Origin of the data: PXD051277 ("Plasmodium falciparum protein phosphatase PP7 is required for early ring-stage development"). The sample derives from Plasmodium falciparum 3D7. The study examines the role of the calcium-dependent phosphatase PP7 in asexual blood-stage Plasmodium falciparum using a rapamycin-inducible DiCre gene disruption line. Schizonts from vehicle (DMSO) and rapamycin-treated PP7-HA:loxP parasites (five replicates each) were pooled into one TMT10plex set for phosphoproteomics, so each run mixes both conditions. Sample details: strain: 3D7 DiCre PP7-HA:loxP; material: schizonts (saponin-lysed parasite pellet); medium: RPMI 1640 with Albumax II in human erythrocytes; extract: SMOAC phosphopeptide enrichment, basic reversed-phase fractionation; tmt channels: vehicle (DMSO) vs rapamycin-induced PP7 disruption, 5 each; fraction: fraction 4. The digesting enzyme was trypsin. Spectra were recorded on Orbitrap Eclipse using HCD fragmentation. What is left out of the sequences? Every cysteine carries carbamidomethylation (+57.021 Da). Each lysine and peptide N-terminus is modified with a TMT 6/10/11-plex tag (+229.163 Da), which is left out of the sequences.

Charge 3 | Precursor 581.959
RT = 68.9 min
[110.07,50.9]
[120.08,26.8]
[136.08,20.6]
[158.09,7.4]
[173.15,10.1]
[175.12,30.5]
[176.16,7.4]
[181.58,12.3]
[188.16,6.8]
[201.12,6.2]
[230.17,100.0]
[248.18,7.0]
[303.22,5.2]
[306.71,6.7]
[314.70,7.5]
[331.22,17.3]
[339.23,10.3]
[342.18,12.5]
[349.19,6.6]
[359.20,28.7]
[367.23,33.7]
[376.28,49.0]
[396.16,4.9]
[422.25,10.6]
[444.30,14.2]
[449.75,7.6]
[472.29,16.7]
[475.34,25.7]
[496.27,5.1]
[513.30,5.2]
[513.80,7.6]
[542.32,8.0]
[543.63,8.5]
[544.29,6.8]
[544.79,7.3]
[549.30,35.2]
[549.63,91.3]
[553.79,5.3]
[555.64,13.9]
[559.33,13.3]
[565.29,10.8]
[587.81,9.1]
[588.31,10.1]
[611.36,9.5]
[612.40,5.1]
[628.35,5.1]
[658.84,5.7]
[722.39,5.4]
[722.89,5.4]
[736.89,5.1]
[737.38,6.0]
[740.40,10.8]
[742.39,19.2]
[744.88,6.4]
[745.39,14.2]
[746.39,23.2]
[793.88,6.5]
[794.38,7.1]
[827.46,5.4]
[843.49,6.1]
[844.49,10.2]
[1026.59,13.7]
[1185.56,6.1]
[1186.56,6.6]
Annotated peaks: 175.12 is y1; 359.20 is y3; 472.29 is y4; 314.70 is y5 2+; 331.22 is b1; 444.30 is b2; 559.33 is b3; 158.09 is y1-NH3; 342.18 is y3-NH3; 611.36 is y5-NH3; 740.40 is y6-NH3; 544.29 is y9-H3PO4 2+; 628.35 is b4-H3PO4; 742.39 is b5-H3PO4; 587.81 is b8-H3PO4 2+; 303.22 is a1; 549.30 is parent-H3PO4 3+; 120.08 is F immonium; 230.17 is cleaved tag; 544.79 is y9-H3PO4 2+ 13C; 588.31 is b8-H3PO4 2+ 13C
Candidate peptides: {"TIDS[Phospho]NFERIPSR": "99%"}
Formula: C69[13C]4H120N20[15N]O26P; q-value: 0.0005; Protein: Phosphoenolpyruvate carboxylase (PF3D7_1426700, Q8ILJ7); Position in protein: 1099-1110; Species: Plasmodium falciparum